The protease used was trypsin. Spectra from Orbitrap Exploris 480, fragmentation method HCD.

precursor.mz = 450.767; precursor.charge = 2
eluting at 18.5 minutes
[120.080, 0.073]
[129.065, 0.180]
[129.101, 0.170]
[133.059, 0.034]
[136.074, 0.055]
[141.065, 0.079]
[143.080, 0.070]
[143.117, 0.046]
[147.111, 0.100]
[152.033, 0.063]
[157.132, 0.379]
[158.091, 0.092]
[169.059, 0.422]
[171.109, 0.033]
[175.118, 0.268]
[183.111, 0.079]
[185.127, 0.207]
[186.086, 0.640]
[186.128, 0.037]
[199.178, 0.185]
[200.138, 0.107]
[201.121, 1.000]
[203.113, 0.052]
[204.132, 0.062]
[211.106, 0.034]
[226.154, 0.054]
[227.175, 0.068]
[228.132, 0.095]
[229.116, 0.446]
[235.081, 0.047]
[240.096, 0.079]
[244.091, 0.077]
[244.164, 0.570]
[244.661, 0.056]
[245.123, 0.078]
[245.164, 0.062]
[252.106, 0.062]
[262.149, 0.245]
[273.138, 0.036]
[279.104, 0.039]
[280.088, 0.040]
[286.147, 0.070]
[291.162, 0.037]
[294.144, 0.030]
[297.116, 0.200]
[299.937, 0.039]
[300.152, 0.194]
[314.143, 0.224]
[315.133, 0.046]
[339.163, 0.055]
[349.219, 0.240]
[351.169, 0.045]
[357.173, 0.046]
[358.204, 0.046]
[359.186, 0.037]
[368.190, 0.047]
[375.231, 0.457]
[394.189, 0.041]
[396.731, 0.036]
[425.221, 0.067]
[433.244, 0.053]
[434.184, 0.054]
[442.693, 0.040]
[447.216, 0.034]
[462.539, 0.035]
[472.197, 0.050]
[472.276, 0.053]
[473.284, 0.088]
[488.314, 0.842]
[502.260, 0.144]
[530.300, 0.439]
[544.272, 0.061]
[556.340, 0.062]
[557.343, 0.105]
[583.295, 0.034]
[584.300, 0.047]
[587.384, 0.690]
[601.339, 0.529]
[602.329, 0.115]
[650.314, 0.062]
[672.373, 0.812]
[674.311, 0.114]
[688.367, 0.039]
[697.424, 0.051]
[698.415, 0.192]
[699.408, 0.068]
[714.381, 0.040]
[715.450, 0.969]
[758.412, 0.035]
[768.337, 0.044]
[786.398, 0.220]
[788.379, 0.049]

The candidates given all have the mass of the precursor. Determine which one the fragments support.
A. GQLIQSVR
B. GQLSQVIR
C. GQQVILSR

C - GQQVILSR.

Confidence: very strong, 99%
Fragment matches: {"a2": 158.091, "b2-NH3": 169.059, "y1": 175.118, "b2": 186.086, "y4²⁺": 244.661, "y2-NH3": 245.123, "y2": 262.149, "a3": 286.147, "b3-NH3": 297.116, "b3": 314.143, "y6-H2O²⁺": 349.219, "y3-NH3": 358.204, "y3": 375.231, "y4": 488.314, "y5": 587.384, "y6-H2O": 697.424, "y6-NH3": 698.415}